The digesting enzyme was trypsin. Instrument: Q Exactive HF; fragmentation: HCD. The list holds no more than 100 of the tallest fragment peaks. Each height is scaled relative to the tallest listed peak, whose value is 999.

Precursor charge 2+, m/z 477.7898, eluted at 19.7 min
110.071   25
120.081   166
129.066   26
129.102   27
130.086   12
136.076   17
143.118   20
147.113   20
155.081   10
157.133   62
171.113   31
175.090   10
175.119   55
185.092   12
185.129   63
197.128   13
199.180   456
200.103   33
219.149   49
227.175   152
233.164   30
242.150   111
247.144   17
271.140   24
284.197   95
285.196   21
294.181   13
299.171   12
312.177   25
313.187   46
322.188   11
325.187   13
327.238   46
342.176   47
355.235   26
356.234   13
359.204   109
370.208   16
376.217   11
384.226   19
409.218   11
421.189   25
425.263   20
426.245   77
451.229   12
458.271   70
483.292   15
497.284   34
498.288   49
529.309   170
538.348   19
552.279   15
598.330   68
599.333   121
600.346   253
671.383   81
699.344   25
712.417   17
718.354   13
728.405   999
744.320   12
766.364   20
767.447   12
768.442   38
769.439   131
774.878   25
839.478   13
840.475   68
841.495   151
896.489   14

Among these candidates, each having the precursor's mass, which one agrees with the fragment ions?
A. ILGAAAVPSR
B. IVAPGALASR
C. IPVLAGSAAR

A, namely ILGAAAVPSR. b and y ions matched in the spectrum: 11 for A, 4 for B and 2 for C.

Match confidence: 99%
Fragment matches: 175.119 is y1 +R | 359.204 is y3 +PS | 458.271 is y4 +V | 529.309 is y5 +A | 600.346 is y6 +A | 671.383 is y7 +A | 728.405 is y8 +G | 841.495 is y9 +L | 227.175 is b2 +IL | 284.197 is b3 +G | 355.235 is b4 +A | 342.176 is y3-NH3 | 199.180 is a2 | 327.238 is a4 | 129.066 is int(GA) | 143.118 is int(LG-CO) | 171.113 is int(LG) | 185.092 is int(PS) | 197.128 is int(VP) | 200.103 is int(GAA) | 242.150 is int(LGA) | 271.140 is int(GAAA) | 313.187 is int(LGAA)